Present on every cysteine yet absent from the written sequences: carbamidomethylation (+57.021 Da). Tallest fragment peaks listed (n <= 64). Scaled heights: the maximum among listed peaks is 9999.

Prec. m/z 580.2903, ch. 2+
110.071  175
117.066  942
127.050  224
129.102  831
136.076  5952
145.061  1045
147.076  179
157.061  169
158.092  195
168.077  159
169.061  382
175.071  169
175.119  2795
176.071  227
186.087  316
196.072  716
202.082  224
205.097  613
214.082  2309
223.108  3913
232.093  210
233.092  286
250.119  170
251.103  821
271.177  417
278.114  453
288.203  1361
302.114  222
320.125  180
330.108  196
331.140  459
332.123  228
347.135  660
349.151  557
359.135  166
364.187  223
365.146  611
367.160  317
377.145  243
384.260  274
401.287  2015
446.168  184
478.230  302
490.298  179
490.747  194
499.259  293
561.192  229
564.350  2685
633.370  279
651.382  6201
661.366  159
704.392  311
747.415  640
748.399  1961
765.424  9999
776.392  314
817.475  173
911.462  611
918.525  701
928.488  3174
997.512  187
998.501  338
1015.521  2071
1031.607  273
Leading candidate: GSSYNSYLIR, probability 99%
Mass error: -0.8 ppm | Matched intensity: 87% | Backbone bonds with an ion: 8 of 9 | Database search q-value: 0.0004 | Observed mass: 1158.566 Da | Residues whose order the peaks leave open: G1-S2
Assigned peaks: 117.07: a2, 127.05: b2-H2O, 136.08: imm. Y, 145.06: b2, 147.08: int(SS-CO), 157.06: int(SS-H2O), 158.09: y1-NH3, 175.07: int(SS), 175.12: y1, 202.08: int(NS), 214.08: b3-H2O, 223.11: int(SY-CO), 232.09: b3, 233.09: int(SY-H2O), 250.12: int(YN-CO), 251.10: int(SY), 271.18: y2-NH3, 278.11: int(YN), 288.20: y2, 347.14: int(SYN-H2O), 364.19: int(SYL), 365.15: int(SYN), 377.15: b4-H2O, 384.26: y3-NH3, 401.29: y3, 478.23: int(NSYL), 499.26: y8-H2O(2+), 564.35: y4, 633.37: y5-H2O, 651.38: y5, 747.42: y6-H2O, 748.40: y6-NH3, 765.42: y6, 911.46: y7-NH3, 928.49: y7, 997.51: y8-H2O, 998.50: y8-NH3, 1015.52: y8
Looks chimeric with: KLTIVDTTLR, charge 2, m/z 580.36; its peaks: 490.30: y4, 704.39: y6, 817.48: y7, 918.53: y8, 1031.61: y9

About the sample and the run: Proteins were digested with trypsin. Acquisition details: instrument Orbitrap Exploris 480, fragmentation HCD.